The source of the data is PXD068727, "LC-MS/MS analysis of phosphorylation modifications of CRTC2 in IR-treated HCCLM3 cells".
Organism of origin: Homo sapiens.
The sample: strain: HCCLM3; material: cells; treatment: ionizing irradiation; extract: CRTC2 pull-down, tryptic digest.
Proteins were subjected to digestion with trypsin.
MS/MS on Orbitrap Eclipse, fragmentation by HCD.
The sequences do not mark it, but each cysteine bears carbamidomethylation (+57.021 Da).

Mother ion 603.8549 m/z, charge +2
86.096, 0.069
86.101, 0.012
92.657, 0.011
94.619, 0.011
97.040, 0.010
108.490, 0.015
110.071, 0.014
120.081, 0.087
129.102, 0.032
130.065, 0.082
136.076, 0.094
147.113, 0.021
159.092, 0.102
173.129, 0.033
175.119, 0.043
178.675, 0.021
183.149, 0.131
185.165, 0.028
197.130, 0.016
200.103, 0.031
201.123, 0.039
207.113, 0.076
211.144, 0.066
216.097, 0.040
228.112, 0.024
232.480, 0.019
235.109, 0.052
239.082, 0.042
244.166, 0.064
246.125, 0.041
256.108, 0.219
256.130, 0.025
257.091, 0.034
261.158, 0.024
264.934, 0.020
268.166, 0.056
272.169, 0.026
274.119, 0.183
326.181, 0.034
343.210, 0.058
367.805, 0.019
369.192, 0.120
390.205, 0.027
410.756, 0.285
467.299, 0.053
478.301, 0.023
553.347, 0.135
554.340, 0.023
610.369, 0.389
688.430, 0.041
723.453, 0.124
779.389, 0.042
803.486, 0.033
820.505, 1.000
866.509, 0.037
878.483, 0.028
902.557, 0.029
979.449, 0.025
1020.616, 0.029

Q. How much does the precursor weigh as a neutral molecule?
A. The m/z less the proton mass (1.00728), all multiplied by 2, is 1205.695 Da.

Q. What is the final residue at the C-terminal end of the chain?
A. That is arginine (R).

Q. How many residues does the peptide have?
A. Residues: 11.

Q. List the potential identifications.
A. WSIPLGPIPAR
Confidence in the match: very high, 99%
Runners-up: none close

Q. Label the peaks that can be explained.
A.
86.096 L/I immonium
159.092 W immonium
173.129 int. SI-CO
175.119 y1
183.149 int. IP-CO
201.123 int. SI
211.144 int. IP
246.125 a2
256.108 b2-H2O
268.166 int. PLG
274.119 b2
326.181 y3-NH3
343.210 y3
369.192 b3-H2O
410.756 y8^2
467.299 y9^2
478.301 int. PLGPI
553.347 y5
610.369 y6
723.453 y7
803.486 y8-NH3
820.505 y8
1020.616 y10